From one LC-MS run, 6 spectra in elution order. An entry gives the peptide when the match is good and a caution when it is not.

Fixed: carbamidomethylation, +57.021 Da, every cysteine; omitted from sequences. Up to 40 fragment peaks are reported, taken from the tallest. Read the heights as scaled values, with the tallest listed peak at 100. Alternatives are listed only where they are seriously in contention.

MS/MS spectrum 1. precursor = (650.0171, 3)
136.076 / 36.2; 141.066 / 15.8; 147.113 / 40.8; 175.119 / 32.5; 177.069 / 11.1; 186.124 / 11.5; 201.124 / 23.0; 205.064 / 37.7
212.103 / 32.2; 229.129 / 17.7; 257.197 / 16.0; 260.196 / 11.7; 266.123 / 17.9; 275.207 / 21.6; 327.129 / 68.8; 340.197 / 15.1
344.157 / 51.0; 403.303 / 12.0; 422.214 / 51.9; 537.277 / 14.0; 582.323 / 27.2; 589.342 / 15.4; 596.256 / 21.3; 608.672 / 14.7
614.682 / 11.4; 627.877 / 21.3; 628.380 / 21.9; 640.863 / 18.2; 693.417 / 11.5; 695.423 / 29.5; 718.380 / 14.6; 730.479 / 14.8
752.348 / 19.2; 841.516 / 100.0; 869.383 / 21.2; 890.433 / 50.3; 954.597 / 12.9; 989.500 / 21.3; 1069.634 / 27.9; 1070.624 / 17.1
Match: none found

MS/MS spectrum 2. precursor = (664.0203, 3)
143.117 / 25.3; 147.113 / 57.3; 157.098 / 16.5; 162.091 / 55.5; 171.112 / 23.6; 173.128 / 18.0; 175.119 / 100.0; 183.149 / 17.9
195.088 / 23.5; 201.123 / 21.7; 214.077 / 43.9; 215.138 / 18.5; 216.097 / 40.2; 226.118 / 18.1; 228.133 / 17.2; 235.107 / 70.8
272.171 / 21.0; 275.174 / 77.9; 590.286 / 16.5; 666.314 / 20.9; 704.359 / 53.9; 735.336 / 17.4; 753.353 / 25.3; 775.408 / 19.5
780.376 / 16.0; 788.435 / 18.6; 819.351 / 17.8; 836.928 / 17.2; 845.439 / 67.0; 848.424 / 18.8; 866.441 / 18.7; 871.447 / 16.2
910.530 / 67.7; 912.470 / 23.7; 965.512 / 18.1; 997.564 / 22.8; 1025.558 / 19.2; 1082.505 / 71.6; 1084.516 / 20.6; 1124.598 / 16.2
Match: HGASVDVSIVIHAGHYTVK, very strong
PTMs: none
Explained intensity: 28%
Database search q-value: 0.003
Species: Dreissena polymorpha
Order taken from the database: H1-G2, A3-V7, G14-V18
Ions assigned: y1 = 147.113, y6 = 704.359, y7 = 775.408, y8 = 912.470, y9 = 1025.558, b2 = 195.088, b7 = 666.314, b8 = 753.353, b9 = 866.441, b10 = 965.512, b8-18 = 735.336, b9-18 = 848.424, GAS internal = 216.097

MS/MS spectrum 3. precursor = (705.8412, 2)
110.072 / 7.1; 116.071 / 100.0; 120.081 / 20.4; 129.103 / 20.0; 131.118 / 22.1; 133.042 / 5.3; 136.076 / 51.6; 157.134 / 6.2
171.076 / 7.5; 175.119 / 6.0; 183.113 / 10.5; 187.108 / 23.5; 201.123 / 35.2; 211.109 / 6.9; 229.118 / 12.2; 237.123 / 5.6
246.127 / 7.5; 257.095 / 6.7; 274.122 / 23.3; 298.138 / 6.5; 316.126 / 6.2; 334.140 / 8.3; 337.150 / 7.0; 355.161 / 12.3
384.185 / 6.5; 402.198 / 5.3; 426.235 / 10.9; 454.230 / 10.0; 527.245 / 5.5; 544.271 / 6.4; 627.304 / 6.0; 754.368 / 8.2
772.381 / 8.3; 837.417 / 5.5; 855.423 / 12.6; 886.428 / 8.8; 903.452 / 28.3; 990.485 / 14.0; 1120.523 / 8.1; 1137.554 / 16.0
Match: EVSGVSNVTYSTAP, strong
PTMs: none
Explained intensity: 51%
Order taken from the database: E1-V2, S3-V8, T9-T12
Ions assigned: y1 = 116.071, y2 = 187.108, b2 = 229.118, b8 = 772.381, b2-18 = 211.109, b3-18 = 298.138, b4-18 = 355.161, b5-18 = 454.230, b8-18 = 754.368, b9-18 = 855.423, a2 = 201.123, SNVT internal = 402.198, immonium Y = 136.076

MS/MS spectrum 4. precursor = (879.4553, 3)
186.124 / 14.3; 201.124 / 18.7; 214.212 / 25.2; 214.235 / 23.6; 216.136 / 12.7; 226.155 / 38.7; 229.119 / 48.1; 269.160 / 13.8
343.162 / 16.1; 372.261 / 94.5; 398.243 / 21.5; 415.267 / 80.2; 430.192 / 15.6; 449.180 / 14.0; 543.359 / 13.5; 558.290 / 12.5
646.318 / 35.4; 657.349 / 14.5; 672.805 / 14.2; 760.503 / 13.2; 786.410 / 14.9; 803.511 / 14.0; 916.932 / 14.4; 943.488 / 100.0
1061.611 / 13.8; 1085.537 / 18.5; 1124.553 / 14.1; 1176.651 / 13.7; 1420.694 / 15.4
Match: no peptide assigned

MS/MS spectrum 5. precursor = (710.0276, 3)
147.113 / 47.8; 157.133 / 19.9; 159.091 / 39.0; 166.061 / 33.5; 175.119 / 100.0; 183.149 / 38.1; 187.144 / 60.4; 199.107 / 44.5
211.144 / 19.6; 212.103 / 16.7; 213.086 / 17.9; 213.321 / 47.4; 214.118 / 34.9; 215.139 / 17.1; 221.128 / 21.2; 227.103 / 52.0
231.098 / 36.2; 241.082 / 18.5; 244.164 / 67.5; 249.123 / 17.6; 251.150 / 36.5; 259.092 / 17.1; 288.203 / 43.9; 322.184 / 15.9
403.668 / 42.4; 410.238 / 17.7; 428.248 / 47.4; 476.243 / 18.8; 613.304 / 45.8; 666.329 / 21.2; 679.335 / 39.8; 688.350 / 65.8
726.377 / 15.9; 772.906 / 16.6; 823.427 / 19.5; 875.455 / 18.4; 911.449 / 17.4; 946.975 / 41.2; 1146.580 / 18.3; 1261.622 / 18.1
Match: none found

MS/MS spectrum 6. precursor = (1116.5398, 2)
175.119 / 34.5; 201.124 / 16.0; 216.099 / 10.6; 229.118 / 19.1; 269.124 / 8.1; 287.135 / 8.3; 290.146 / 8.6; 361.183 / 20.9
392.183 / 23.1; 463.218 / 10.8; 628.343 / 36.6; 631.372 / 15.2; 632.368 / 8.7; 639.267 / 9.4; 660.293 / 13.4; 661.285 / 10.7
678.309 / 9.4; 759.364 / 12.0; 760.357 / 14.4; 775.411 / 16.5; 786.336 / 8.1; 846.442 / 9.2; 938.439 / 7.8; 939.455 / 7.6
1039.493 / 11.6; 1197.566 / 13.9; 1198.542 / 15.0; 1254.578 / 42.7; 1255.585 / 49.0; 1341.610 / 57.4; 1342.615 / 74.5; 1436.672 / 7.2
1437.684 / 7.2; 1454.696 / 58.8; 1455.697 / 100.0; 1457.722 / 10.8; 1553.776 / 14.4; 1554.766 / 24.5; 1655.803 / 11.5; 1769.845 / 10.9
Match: no reliable match

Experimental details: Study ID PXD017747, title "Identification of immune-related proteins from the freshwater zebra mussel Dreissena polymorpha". The material is from Dreissena polymorpha. Hemolymph centrifuged into hemocytes (Tri-reagent extraction) and plasma (acetone precipitation); short SDS-PAGE migration, single band, trypsin digestion; nanoLC C18 90 min gradient, Q Exactive HF data-dependent Top20, spectral counting. The peptides result from digestion with trypsin. Acquisition instrument: Q Exactive HF.